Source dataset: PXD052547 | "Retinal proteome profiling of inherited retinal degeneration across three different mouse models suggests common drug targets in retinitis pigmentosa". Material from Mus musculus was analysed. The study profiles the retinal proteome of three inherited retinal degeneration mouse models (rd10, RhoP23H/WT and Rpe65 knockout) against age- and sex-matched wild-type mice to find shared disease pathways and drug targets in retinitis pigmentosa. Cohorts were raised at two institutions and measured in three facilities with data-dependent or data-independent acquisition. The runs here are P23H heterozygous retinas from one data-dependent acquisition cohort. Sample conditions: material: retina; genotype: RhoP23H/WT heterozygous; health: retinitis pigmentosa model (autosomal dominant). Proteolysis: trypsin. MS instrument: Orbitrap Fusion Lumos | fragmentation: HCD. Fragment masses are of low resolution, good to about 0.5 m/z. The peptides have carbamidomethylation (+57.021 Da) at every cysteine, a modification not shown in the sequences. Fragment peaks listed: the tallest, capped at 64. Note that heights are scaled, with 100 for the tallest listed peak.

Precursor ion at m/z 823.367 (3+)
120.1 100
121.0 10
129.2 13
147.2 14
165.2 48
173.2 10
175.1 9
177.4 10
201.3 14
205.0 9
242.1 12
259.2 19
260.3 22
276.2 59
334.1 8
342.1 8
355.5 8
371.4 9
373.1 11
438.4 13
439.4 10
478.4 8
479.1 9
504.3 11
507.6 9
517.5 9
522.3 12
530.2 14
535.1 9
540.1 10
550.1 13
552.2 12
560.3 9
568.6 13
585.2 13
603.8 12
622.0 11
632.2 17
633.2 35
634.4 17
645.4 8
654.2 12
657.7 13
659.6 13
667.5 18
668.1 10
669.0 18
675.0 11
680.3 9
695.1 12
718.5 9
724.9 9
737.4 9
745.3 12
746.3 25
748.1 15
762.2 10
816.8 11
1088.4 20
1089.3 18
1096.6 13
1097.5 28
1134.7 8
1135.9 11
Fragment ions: 147.2 y1+; 260.3 y2+; 504.3 y4+; 633.2 y5+; 1134.7 y9+; 1096.6 y18++; 276.2 b2+; 478.4 b8++; 667.5 b11++; 129.2 y1-H2O+; 259.2 b2-NH3+; 120.1 immonium F
Peptide: FQQDDAHIFCAMEQIEDEIK with an M+1 precursor [leaning] / FQQ(+0.98)DDAHIFCAMEQIEDEIK [doubtful] / FQQDDAHIFCAMEQ(+0.98)IEDEIK [doubtful]
From protein: Threonine--tRNA ligase 1, cytoplasmic (Tars1, Q9D0R2)
Protein positions: 457-476